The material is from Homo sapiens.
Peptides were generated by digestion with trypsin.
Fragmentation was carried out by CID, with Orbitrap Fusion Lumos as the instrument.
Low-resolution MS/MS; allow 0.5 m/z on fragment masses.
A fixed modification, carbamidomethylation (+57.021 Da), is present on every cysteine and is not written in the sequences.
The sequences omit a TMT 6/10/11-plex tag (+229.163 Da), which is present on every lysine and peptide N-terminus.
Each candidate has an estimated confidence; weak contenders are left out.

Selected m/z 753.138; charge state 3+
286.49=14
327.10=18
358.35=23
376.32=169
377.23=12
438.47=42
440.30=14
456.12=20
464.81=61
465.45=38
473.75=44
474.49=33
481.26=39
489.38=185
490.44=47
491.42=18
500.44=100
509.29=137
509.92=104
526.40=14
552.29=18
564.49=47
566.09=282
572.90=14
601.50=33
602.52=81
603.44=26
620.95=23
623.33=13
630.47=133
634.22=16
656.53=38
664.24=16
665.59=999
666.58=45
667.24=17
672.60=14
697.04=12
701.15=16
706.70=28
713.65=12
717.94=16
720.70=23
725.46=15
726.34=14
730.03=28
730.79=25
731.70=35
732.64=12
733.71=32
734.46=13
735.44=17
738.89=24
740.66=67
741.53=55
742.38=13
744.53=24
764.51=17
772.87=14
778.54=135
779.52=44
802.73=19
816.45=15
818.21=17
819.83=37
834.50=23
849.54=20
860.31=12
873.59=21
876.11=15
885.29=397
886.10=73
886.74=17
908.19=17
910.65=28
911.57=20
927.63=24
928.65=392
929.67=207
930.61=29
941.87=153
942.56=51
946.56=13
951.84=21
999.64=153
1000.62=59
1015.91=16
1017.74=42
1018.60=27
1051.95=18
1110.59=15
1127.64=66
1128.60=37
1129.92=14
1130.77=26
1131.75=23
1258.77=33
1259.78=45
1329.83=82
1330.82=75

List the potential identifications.
1) QPPLLPAALQAPTQILK [secure, 99%]

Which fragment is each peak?
y1 = 376.32; y1 M+1 = 377.23; y2 = 489.38; y2 M+1 = 490.44; b8-H2O++ or y7++ = 500.44; b8++ = 509.29; y8++ = 564.49; b9++ = 566.09; y3 = 602.52; y3 M+1 = 603.44; b11++ = 665.59; y12++ = 740.66; b5 = 778.54; b5 M+1 = 779.52; b15++ = 885.29; y6-H2O = 910.65; y6-H2O M+1 = 911.57; y6 = 928.65; y6 M+1 = 929.67; b16++ or y16-H2O++ = 941.87; y7 = 999.64; b8 = 1017.74; b8 M+1 = 1018.60; y8 = 1127.64; y8 M+1 = 1128.60; b9 = 1130.77; b9 M+1 = 1131.75; b10 = 1258.77; b11 = 1329.83; b11 M+1 = 1330.82

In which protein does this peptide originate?
Leucine-rich repeat and WD repeat-containing protein 1 (LRWD1, Q9UFC0), residues 588 to 604.

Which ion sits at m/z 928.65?
m/z: 928.65 | Ion: y6 | Description: the last 6 residues (PTQILK), charge 1+

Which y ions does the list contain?
y1, y2, y3, y6, y7, y8 and y12.